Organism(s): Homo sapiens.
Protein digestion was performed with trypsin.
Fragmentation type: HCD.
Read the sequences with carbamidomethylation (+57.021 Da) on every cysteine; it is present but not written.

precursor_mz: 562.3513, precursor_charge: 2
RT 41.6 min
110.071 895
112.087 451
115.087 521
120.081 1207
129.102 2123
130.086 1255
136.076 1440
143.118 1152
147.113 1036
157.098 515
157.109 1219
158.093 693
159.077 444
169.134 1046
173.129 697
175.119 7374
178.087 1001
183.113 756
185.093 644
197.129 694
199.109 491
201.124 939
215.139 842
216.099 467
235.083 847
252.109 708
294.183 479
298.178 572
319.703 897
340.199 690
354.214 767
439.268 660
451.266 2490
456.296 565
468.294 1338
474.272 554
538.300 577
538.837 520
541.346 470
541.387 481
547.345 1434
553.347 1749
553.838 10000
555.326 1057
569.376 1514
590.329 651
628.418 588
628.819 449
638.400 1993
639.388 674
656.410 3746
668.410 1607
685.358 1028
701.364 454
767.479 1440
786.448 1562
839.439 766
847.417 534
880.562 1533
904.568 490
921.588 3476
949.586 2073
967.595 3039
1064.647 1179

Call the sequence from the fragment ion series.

Converting the precursor at m/z 562.3513 (2+) to neutral mass gives 1122.688 Da.

With water plus a proton (19.018) as the starting point, the y ladder from the C-terminus reads:
y1 175.119: +156.101 = R
y 468.294: +293.175 = perhaps H + R (order unknown)
y 555.326: +87.032 = S
y 668.410: +113.084 = L/I
y 767.479: +99.069 = V
y 880.562: +113.083 = L/I
y 967.595: +87.033 = S
Delta (MH+ - last y): 156.10 = R

Here is the b series, read from the N-terminus and starting from a proton (1.007):
b 456.296: +455.289 = a gap, not read here
b 569.376: +113.080 = L/I
b 656.410: +87.034 = S
b 949.586: +293.176 = perhaps H + R (order unknown)
Step from the final b ion to the whole peptide (MH+ - H2O): 156.10 = R

The steps fix RSLVLS[gap 293.176]R, where a mass stands for residues that they leave open. I and L are not distinguished.

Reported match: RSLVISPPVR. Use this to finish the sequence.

293.176: PPV, 293.174 by calculation
Whole peptide: calculated 1122.687 Da, measured 1122.688.

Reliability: very strong
Peak assignments:
- immonium R-NH3, 112.09
- SP-CO internal, 157.10
- y1-H2O, 157.11
- y1-NH3, 158.09
- PV-CO internal, 169.13
- SL-CO internal, 173.13
- y1, 175.12
- SL-H2O internal, 183.11
- SP internal, 185.09
- PV internal, 197.13
- SL internal, 201.12
- PPV internal, 294.18
- ISP internal, 298.18
- b6-H2O^2+, 319.70
- b3-NH3, 340.20
- y3-NH3, 354.21
- b4-NH3, 439.27
- y4-NH3, 451.27
- b4, 456.30
- y4, 468.29
- y5-NH3, 538.30
- a5, 541.39
- precursor-H2O^2+, 553.35
- precursor-NH3^2+, 553.84
- y5, 555.33
- b5, 569.38
- a6, 628.42
- b6-H2O, 638.40
- b6-NH3, 639.39
- b6, 656.41
- y6, 668.41
- y7, 767.48
- y8, 880.56
- a9, 921.59
- b9, 949.59
- y9, 967.60